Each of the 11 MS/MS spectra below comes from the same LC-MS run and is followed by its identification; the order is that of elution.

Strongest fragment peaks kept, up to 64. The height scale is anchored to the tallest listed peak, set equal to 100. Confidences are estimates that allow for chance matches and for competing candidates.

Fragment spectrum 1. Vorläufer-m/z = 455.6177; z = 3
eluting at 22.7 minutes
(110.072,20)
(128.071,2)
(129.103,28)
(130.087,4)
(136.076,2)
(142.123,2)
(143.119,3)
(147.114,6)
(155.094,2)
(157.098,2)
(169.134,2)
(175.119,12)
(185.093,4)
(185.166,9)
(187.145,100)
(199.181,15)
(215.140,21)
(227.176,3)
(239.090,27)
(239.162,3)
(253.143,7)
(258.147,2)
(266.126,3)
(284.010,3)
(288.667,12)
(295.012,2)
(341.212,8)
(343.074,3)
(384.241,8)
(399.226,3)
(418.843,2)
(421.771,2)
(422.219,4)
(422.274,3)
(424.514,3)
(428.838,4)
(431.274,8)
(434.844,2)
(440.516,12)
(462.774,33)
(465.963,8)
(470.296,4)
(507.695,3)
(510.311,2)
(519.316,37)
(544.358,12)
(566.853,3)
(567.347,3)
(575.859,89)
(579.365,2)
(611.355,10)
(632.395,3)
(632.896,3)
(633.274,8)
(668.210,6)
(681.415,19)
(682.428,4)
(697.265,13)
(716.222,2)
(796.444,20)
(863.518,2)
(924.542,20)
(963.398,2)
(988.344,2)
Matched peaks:
y1: 175.119
y3: 431.274
y4: 544.358
y5: 681.415
y5(2+): 341.212
y6: 796.444
y7: 924.542
y7(2+): 462.774
y8(2+): 519.316
y9(2+): 575.859
y9(3+): 384.241
y10(2+): 632.395
b2: 215.140
y8-H2O(2+): 510.311
y9-H2O(2+): 566.853
y9-NH3(2+): 567.347
a2: 187.145
internal-II-CO: 199.181
internal-II: 227.176
internal-IIKD: 470.296
imm H: 110.072
y10(2+) iso1: 632.896
Call: TIIIKDHLQKR, 99%

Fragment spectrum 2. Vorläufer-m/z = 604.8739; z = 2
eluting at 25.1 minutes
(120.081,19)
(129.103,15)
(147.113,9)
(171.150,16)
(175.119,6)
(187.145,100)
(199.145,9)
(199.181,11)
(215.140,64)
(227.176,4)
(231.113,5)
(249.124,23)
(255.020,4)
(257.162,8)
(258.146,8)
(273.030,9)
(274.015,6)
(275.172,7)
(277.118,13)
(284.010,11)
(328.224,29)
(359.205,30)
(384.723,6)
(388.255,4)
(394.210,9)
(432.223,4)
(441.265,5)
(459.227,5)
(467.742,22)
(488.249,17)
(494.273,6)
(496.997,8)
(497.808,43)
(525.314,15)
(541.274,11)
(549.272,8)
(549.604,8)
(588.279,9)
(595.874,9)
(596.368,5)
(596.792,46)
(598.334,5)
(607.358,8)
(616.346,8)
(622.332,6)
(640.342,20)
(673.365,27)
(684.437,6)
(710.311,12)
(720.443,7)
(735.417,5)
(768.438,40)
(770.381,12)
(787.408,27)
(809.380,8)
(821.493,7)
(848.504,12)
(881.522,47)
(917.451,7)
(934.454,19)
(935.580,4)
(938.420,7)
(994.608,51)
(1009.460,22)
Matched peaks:
y1: 147.113
y2: 275.172
y3: 388.255
y4: 525.314
y5: 640.342
y6: 768.438
y6(2+): 384.723
y7: 881.522
y7(2+): 441.265
y8: 994.608
y8(2+): 497.808
b2: 215.140
b3: 328.224
b6: 684.437
b7: 821.493
y1-H2O: 129.103
y2-H2O: 257.162
y2-NH3: 258.146
y5-H2O: 622.332
a2: 187.145
p-H2O(2+): 595.874
internal-II-CO: 199.181
internal-II: 227.176
internal-IKDH: 494.273
Call: TIIIKDHLQK, 99%

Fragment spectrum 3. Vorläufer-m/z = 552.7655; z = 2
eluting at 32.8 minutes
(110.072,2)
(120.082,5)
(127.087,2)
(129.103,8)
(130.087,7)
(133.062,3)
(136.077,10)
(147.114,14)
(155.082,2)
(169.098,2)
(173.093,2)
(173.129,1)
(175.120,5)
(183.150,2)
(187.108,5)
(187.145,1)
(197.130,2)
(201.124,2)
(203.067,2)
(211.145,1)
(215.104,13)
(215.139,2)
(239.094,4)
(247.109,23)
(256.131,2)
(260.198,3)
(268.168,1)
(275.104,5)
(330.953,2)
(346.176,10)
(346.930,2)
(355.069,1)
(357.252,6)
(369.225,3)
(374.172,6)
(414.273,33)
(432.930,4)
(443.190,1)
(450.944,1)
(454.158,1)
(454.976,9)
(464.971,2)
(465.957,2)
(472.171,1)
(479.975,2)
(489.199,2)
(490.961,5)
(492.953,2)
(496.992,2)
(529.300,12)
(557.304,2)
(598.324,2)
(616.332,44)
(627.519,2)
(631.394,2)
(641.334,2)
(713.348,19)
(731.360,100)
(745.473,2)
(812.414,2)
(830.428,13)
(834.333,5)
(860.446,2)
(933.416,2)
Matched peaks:
y1: 147.114
y2: 260.198
y3: 357.252
y4: 414.273
y5: 529.300
y6: 616.332
y7: 731.360
y8: 830.428
b2: 275.104
b3: 374.172
b4: 489.199
y1-H2O: 129.103
y1-NH3: 130.087
y6-H2O: 598.324
y7-H2O: 713.348
y8-H2O: 812.414
b4-NH3: 472.171
a2: 247.109
a3: 346.176
internal-GP-CO: 127.087
internal-GP: 155.082
internal-PL-CO: 183.150
internal-VD-CO: 187.108
internal-DS: 203.067
internal-PL: 211.145
internal-VD: 215.104
internal-GPL: 268.168
imm Y: 136.077
Call: [Gln->pyro-Glu]-QYVDSDGPLK, 99%

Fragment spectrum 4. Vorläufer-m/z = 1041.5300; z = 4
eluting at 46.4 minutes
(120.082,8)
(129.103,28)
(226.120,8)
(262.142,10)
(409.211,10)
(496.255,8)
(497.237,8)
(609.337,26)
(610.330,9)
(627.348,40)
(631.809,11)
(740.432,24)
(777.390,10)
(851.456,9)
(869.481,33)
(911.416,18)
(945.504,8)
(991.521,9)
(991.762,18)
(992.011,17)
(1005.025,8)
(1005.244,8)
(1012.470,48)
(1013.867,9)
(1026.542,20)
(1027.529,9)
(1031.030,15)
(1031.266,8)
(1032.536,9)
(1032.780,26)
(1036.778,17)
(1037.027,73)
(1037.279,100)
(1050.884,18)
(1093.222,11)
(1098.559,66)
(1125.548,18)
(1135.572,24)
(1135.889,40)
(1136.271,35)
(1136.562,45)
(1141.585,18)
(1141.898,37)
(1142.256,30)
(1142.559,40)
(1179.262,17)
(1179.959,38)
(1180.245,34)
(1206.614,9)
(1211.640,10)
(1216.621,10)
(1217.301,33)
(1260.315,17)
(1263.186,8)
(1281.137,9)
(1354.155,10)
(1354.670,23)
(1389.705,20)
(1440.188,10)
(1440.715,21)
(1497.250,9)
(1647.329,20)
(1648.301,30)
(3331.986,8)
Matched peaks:
y2: 262.142
y3: 409.211
y8: 911.416
y9: 1012.470
y10: 1125.548
y11(2+): 631.809
y17(2+): 1026.542
y22(2+): 1354.155
y23(2+): 1389.705
y24(2+): 1440.188
y28(2+): 1647.329
y28(3+): 1098.559
y29(3+): 1141.585
y30(3+): 1179.262
b6: 627.348
b7: 740.432
b8: 869.481
b18(2+): 991.521
b27(3+): 1050.884
y1-H2O: 129.103
b5-H2O: 496.255
b5-NH3: 497.237
b6-H2O: 609.337
b6-NH3: 610.330
b8-H2O: 851.456
p-H2O(4+): 1036.778
p-NH3(4+): 1037.027
imm F: 120.082
p-NH3(4+) iso1: 1037.279
Call: EAANKLIEPGFLTAFEYSEKRKMVFHITTGSQEFDK via the M+1 peak, 90%

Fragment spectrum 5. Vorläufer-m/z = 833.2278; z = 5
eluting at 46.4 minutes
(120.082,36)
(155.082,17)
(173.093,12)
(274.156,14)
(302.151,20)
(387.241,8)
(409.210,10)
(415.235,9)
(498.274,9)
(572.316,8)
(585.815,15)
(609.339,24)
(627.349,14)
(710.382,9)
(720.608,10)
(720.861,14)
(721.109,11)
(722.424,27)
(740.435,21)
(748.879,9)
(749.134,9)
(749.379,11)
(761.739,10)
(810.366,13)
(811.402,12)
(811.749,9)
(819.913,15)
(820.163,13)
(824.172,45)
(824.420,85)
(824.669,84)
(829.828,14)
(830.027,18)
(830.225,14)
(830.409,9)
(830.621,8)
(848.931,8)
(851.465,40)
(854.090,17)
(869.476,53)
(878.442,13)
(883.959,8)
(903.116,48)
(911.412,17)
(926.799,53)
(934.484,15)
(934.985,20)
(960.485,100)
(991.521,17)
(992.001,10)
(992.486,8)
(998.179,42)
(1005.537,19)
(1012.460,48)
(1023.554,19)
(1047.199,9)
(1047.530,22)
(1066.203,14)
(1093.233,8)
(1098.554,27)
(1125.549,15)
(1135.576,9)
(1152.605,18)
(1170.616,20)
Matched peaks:
y3: 409.210
y7: 810.366
y8: 911.412
y9: 1012.460
y10: 1125.549
y21(3+): 854.090
y22(3+): 903.116
y23(3+): 926.799
y24(3+): 960.485
y25(3+): 998.179
y26(3+): 1047.199
y27(3+): 1066.203
y28(3+): 1098.554
b6: 627.349
b7: 740.435
b8: 869.476
b10: 1023.554
b11: 1170.616
b11(2+): 585.815
b6-H2O: 609.339
b7-H2O: 722.424
b8-H2O: 851.465
b10-H2O: 1005.537
b11-H2O: 1152.605
a2: 173.093
p-NH3(5+): 829.828
internal-PG: 155.082
internal-PGF: 302.151
internal-PGFL: 415.235
imm F: 120.082
p-NH3(5+) iso1: 830.027
p-NH3(5+) iso2: 830.225
y26(3+) iso1: 1047.530
Call: EAANKLIEPGFLTAFEYSEKRKMVFHITTGSQEFDK, 90%

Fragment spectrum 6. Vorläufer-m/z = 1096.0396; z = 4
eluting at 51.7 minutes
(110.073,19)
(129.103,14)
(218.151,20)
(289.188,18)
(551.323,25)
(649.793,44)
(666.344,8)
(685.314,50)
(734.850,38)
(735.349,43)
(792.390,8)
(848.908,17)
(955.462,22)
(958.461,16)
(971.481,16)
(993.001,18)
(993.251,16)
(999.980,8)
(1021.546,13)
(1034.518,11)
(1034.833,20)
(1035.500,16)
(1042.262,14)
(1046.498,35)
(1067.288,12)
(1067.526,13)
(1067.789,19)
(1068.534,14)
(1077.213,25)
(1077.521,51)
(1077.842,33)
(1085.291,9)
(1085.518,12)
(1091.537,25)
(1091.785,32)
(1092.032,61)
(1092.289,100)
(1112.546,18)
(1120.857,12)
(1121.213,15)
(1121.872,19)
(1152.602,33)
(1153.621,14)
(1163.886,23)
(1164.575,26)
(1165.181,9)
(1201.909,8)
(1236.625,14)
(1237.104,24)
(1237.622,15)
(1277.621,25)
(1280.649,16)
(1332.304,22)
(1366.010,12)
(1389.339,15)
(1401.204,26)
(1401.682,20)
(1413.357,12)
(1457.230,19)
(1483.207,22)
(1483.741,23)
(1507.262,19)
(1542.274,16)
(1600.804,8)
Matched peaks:
y2: 218.151
y3: 289.188
y5: 551.323
y6: 666.344
y9: 1021.546
y10: 1152.602
y11: 1280.649
y21(2+): 1236.625
y25(2+): 1457.230
y27(2+): 1542.274
y29(3+): 1112.546
y37(4+): 1067.288
b9: 1046.498
b11(2+): 649.793
b12(2+): 685.314
b13(2+): 734.850
b15(2+): 848.908
b17(2+): 955.462
b29(3+): 1120.857
b30(3+): 1163.886
b33(3+): 1277.621
y1-H2O: 129.103
p-H2O(4+): 1091.537
p-NH3(4+): 1091.785
imm H: 110.073
b13(2+) iso1: 735.349
p-NH3(4+) iso1: 1092.032
p-NH3(4+) iso2: 1092.289
Call: DIADRFNVDHDAVLDNVLYARAYTSEHQMELLDYVAAK, 90%

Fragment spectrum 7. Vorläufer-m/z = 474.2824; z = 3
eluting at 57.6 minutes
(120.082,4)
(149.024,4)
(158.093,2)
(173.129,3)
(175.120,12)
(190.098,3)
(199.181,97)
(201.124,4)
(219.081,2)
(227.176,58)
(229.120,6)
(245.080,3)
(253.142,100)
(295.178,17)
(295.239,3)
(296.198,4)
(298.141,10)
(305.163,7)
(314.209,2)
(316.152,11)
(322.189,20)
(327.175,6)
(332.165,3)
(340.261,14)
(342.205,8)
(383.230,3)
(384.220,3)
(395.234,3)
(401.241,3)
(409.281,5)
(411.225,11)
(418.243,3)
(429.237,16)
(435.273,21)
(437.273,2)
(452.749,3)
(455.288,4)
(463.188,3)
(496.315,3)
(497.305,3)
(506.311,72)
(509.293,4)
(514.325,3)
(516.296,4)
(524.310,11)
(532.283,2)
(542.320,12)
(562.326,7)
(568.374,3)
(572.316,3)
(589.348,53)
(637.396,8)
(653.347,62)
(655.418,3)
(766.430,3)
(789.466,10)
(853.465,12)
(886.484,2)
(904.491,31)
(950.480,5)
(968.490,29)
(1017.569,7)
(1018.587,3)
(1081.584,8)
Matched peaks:
y1: 175.120
y2: 322.189
y3: 435.273
y4: 506.311
y5: 653.347
y5(2+): 327.175
y6: 766.430
y7: 853.465
y8: 968.490
y9: 1081.584
b2: 227.176
b3: 340.261
b5: 568.374
y1-NH3: 158.093
y2-NH3: 305.163
y3-NH3: 418.243
y5-CH4SO: 589.348
y5-CH4SO(2+): 295.178
y7-CH4SO: 789.466
y8-CH4SO: 904.491
y8-H2O: 950.480
y9-H2O(2+): 532.283
b6-H2O: 637.396
a2: 199.181
internal-SI-CO: 173.129
internal-SI: 201.124
internal-M[Oxidation]A: 219.081
internal-ID: 229.120
internal-IDS-H2O: 298.141
internal-IDS: 316.152
internal-IM[Oxidation]A: 332.165
internal-IID: 342.205
internal-IIDS: 429.237
internal-LIID: 455.288
internal-DSIM[Oxidation]: 463.188
imm F: 120.082
Call: LLIIDSIM[Oxidation]ALFR, 99%

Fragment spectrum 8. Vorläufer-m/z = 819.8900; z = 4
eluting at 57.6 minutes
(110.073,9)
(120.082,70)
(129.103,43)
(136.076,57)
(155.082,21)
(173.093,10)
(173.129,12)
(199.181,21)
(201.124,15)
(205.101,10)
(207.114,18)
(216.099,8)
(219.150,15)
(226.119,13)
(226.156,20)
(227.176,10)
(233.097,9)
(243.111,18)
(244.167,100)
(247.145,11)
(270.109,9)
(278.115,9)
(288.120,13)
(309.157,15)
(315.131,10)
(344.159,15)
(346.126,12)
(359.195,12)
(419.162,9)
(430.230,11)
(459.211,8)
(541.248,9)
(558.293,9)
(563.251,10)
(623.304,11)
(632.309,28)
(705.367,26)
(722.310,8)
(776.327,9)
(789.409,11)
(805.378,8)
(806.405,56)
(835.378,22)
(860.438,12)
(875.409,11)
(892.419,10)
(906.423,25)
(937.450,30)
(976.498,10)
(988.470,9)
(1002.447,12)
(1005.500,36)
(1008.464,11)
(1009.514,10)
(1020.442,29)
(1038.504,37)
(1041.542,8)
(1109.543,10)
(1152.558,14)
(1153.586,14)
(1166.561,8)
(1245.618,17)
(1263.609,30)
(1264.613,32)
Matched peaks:
y2: 244.167
y3: 359.195
y4: 430.230
y5: 558.293
y6: 705.367
y7: 806.405
y8: 937.450
y9: 1038.504
y10: 1109.543
y11: 1166.561
y12: 1263.609
y12(2+): 632.309
b2: 201.124
b4: 459.211
b7: 835.378
b8: 906.423
b9: 1005.500
b10: 1152.558
y1-H2O: 129.103
y2-H2O: 226.156
y12-H2O: 1245.618
y12-H2O(2+): 623.304
b9-NH3: 988.470
a2: 173.129
internal-PG: 155.082
internal-TA: 173.093
internal-MT-CO: 205.101
internal-TN: 216.099
internal-VF-CO: 219.150
internal-PGA: 226.119
internal-MT: 233.097
internal-NQ: 243.111
internal-VF: 247.145
internal-DPG: 270.109
internal-YN: 278.115
internal-TAD: 288.120
internal-QAD: 315.131
internal-TNQ: 344.159
internal-SEE: 346.126
internal-MTAD: 419.162
imm F: 120.082
imm Y: 136.076
y12 iso1: 1264.613
Call: ISEEYNVAVFVTNQMTADPGATMTFQADPK via the M+1 peak, 85%

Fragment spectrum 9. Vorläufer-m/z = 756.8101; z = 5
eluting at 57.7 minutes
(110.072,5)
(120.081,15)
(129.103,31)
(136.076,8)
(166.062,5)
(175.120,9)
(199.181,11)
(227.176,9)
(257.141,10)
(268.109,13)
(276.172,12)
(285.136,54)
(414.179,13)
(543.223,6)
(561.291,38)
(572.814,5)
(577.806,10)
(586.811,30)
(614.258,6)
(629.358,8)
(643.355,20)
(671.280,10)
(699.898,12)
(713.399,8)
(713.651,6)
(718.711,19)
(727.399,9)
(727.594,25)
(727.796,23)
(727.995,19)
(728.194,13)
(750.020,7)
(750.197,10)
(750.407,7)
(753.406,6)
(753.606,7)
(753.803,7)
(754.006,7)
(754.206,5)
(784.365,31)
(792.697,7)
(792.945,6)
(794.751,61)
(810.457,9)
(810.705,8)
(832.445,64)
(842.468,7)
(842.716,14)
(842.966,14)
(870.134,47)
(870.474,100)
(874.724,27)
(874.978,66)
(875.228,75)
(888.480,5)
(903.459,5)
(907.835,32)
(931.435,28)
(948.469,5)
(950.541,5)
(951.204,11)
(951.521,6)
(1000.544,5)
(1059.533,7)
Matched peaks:
y1: 175.120
y10(2+): 561.291
y19(3+): 718.711
y21(3+): 794.751
y22(3+): 832.445
y23(3+): 870.134
y24(3+): 907.835
y25(3+): 950.541
y32(5+): 727.399
b2: 285.136
b3: 414.179
b4: 543.223
b5: 614.258
b6: 671.280
b7: 784.365
b8: 931.435
b9: 1059.533
b10(2+): 586.811
b11(2+): 643.355
b12(2+): 699.898
b10-H2O(2+): 577.806
a2: 257.141
p-NH3(5+): 753.406
internal-LL-CO: 199.181
internal-LL: 227.176
internal-FK: 276.172
imm H: 110.072
imm F: 120.081
y32(5+) iso1: 727.594
y32(5+) iso2: 727.796
y32(5+) iso3: 727.995
p-NH3(5+) iso1: 753.606
p-NH3(5+) iso2: 753.803
p-NH3(5+) iso3: 754.006
y23(3+) iso1: 870.474
Call: FHEEAGIFKLLIIDSIMALFRVDFSGRGELAER, 90%

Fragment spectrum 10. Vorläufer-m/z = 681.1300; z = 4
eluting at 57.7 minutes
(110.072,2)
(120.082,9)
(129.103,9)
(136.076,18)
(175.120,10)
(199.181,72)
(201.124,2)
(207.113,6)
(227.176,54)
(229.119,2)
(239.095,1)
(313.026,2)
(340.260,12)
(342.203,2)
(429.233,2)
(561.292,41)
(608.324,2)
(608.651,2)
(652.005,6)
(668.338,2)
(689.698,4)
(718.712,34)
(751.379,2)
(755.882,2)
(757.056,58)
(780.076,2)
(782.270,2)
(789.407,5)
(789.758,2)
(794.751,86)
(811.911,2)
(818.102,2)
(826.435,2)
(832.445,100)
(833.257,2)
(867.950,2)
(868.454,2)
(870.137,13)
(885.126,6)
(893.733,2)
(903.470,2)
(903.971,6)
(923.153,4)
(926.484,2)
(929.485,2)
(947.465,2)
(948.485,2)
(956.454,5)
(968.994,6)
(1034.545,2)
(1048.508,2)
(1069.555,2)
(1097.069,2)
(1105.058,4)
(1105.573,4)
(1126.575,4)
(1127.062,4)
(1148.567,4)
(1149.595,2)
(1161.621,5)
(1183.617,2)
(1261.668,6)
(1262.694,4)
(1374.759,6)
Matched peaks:
y1: 175.120
y10(2+): 561.292
y12(2+): 668.338
y16(3+): 608.324
y17(3+): 652.005
y18(3+): 689.698
y19(3+): 718.712
y20(3+): 757.056
y21(3+): 794.751
y22(3+): 832.445
y23(3+): 870.137
b2: 227.176
b3: 340.260
y15-NH3(2+): 867.950
y16-NH3(2+): 903.470
y17-NH3(2+): 968.994
y20-NH3(2+): 1126.575
a2: 199.181
internal-SI: 201.124
internal-ID: 229.119
internal-IID: 342.203
internal-IIDS: 429.233
imm F: 120.082
y15-NH3(2+) iso1: 868.454
Call: LLIIDSIMALFRVDFSGRGELAER, 90%

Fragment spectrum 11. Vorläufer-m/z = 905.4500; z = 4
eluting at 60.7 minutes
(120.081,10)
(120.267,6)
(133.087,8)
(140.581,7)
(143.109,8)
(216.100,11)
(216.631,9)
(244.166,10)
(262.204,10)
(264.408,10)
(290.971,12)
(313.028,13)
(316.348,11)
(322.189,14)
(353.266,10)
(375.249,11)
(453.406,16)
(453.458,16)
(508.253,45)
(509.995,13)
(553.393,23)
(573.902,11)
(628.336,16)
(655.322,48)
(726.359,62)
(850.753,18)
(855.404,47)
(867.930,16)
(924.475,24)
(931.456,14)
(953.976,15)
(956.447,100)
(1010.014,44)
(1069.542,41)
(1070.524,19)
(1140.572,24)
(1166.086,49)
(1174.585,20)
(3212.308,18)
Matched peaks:
y2: 322.189
y4: 508.253
y5: 655.322
y6: 726.359
y7: 855.404
y8: 956.447
y9: 1069.542
y10: 1140.572
b5: 628.336
b15(2+): 867.930
b16(2+): 924.475
b19(2+): 1010.014
b22(2+): 1174.585
b24(3+): 850.753
b22-NH3(2+): 1166.086
internal-SQ: 216.100
imm F: 120.081
Call: MVFHITTGSQEFDKLLGGGIESMAITEAFGEFR, 90%

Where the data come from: The origin of the sample is Homo sapiens. Digested with trypsin. Frag. method: HCD.